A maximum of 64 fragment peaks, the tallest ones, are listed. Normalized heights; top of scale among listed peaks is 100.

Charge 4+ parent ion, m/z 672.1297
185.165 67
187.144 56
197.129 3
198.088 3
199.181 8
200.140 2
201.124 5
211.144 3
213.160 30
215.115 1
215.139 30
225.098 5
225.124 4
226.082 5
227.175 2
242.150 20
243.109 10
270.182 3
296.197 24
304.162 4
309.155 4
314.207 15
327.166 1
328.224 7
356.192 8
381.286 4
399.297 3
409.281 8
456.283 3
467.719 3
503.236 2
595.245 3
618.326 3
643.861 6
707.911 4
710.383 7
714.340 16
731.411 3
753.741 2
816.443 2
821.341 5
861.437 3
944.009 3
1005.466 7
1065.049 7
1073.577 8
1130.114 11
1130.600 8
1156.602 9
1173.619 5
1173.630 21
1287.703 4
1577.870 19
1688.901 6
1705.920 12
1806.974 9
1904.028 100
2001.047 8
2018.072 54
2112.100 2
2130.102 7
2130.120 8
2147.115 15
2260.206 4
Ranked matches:
#1 IVTIIQNPTQYKIPGWFLNRQR (99%)
Modifications: none
Molecular formula: C125H197N35O31
Calculated monoisotopic mass: 2684.4915 Da
Share of listed intensity explained: 82%
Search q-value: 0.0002
Source protein: 40S ribosomal protein S18 (BJF96_g1810, A0A2J8EQ20)
Stretches of unproven order: I1-V2, P14-R22
Peak identities:
185.165 67 a2
187.144 56 internal-TI-CO
197.129 3 internal-TI-H2O
198.088 3 unassigned
199.181 8 internal-II-CO
200.140 2 unassigned
201.124 5 internal-VT
211.144 3 internal-IP
213.160 30 b2
215.115 1 internal-QN-CO
215.139 30 internal-TI
225.098 5 unassigned
225.124 4 unassigned
226.082 5 unassigned
227.175 2 internal-II
242.150 20 internal-IQ
243.109 10 internal-QN
270.182 3 unassigned
296.197 24 b3-H2O
304.162 4 unassigned
309.155 4 internal-PTQ-H2O
314.207 15 b3
327.166 1 internal-PTQ
328.224 7 internal-TII
356.192 8 internal-IQN
381.286 4 unassigned
399.297 3 unassigned
409.281 8 b4-H2O
456.283 3 internal-TIIQ
467.719 3 unassigned
503.236 2 unassigned
595.245 3 unassigned
618.326 3 internal-PTQYK
643.861 6 y10 2+
707.911 4 y11 2+
710.383 7 unassigned
714.340 16 unassigned
731.411 3 internal-PTQYKI
753.741 2 y18 3+
816.443 2 y6-NH3
821.341 5 unassigned
861.437 3 unassigned
944.009 3 y15-NH3 2+
1005.466 7 unassigned
1065.049 7 y17-NH3 2+
1073.577 8 y17 2+
1130.114 11 y18 2+
1130.600 8 unassigned
1156.602 9 y9-NH3
1173.619 5 unassigned
1173.630 21 y9
1287.703 4 unassigned
1577.870 19 y12
1688.901 6 y13-NH3
1705.920 12 y13
1806.974 9 y14
1904.028 100 y15
2001.047 8 y16-NH3
2018.072 54 y16
2112.100 2 unassigned
2130.102 7 unassigned
2130.120 8 unassigned
2147.115 15 unassigned
2260.206 4 unassigned

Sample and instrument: Species: Verticillium dahliae JR2. Conditions of this sample: strain: JR2; material: mycelium; medium: potato dextrose medium; time: 5 days growth; extract: GFP-Trap pull-down eluate. Digestion: trypsin. The instrument used was Q Exactive HF. Where isotope peaks gave a fragment's charge, it was converted to its singly charged m/z.